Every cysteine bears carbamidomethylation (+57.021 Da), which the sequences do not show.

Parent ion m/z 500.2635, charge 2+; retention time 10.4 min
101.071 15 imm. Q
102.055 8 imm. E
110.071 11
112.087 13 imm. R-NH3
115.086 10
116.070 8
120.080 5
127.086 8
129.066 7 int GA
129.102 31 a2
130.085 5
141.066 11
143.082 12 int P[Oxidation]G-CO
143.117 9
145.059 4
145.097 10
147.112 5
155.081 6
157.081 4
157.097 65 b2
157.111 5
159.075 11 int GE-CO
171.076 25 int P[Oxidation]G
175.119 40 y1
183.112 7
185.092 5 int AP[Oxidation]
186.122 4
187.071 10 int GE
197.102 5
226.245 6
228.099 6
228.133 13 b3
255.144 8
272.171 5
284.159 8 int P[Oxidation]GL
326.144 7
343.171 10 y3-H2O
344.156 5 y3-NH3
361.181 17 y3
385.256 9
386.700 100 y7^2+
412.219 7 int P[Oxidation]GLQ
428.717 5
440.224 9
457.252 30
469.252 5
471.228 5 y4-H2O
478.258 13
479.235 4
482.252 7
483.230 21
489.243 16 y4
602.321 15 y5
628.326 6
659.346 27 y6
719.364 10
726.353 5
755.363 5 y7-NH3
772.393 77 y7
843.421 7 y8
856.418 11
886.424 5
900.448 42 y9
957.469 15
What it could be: {"VGAP[Oxidation]GLQGER": 0.90}
Molecular formula: C41H70N14O15; Calculated monoisotopic mass: 998.5145 Da; Precursor error: -2.1 ppm; Bond coverage: 8 of 9; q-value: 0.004; Protein match: Collagen alpha-1(XXII) chain (COL22A1, Q8NFW1); Location: 583-592; Species: Homo sapiens; Precursor neutral mass: 998.512 Da

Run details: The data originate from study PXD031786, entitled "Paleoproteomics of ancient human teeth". Sample organism: Homo sapiens. The sample: material: ancient tooth. Digestion of the proteins employed trypsin. Note that the instrument was Orbitrap Exploris 480.